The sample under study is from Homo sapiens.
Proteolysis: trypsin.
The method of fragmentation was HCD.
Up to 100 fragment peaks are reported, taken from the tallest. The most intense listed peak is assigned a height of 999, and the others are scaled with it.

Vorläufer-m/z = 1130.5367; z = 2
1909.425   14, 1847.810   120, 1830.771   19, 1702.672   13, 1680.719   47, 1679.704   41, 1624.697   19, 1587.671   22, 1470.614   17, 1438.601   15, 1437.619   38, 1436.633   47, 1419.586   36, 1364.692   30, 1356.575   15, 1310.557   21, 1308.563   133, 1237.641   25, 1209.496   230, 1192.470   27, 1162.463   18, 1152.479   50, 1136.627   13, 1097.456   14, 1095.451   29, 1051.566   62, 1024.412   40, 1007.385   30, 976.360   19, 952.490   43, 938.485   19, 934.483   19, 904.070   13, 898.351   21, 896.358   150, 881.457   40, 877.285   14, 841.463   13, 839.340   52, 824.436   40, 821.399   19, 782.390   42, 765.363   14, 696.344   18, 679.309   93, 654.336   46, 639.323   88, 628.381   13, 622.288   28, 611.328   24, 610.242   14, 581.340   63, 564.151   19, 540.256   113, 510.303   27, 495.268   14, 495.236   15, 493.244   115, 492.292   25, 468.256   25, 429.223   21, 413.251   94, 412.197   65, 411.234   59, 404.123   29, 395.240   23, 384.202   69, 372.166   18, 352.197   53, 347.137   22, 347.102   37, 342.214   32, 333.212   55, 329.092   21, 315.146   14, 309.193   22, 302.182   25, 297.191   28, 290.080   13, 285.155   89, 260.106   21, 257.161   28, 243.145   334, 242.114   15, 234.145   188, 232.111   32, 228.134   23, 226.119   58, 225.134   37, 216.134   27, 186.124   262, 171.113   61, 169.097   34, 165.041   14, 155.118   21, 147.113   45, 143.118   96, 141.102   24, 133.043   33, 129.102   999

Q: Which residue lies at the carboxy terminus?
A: Lysine, written K.

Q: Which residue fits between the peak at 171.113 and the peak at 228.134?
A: The two peaks differ by 57.021; this matches glycine (G), residue mass 57.021.

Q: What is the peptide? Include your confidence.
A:
1. AVGGKPAGWQVGGAQGC(cam)GEC(cam)VSK	0.99

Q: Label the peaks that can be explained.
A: y1 +K = 147.113; y2 +S = 234.145; y3 +V = 333.212; y4 +C(cam) = 493.244; y5 +E = 622.288; y6 +G = 679.309; y7 +C(cam) = 839.340; y8 +G = 896.358; y9 +Q = 1024.412; y10 +A = 1095.451; y11 +G = 1152.479; y12 +G = 1209.496; y13 +V = 1308.563; y14 +Q = 1436.633; y16 +GW = 1679.704; y18 +PA = 1847.810; b2 +AV = 171.113; b3 +G = 228.134; b4 +G = 285.155; b5 +K = 413.251; b6 +P = 510.303; b7 +A = 581.340; b9 +GW = 824.436; b10 +Q = 952.490; b11 +V = 1051.566; b15 = 1364.692; y1-H2O = 129.102; y2-H2O = 216.134; y9-NH3 = 1007.385; y12-NH3 = 1192.470; y14-NH3 = 1419.586; y18-NH3 = 1830.771; b5-H2O = 395.240; b6-H2O = 492.292; b10-H2O = 934.483; a2 = 143.118; a4 = 257.161; internal PA-CO = 141.102; internal PA = 169.097; internal GK = 186.124; internal PAG = 226.119; internal C(cam)V-CO = 232.111; internal GGK = 243.145; internal C(cam)V = 260.106; internal EC(cam) = 290.080; internal KPA = 297.191; internal WQ = 315.146; internal C(cam)GE-H2O = 329.092; internal VGGK = 342.214; internal C(cam)GE = 347.102; internal C(cam)VS = 347.137; internal GWQ = 372.166; internal GC(cam)GE = 404.123; internal PAGW = 412.197; internal PAGWQ = 540.256; internal PAGWQV = 639.323; C(cam) immonium = 133.043; y16 13C = 1680.719

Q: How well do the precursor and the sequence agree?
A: Error in ppm: +2.8 (calculated m/z 1130.5335).

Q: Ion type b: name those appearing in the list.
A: b2, b3, b4, b5, b6, b7, b9, b10, b11 and b15.

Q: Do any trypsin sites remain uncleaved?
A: No missed cleavages.

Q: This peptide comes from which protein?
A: IgGFc-binding protein (FCGBP, Q9Y6R7), residues 2224 to 2246.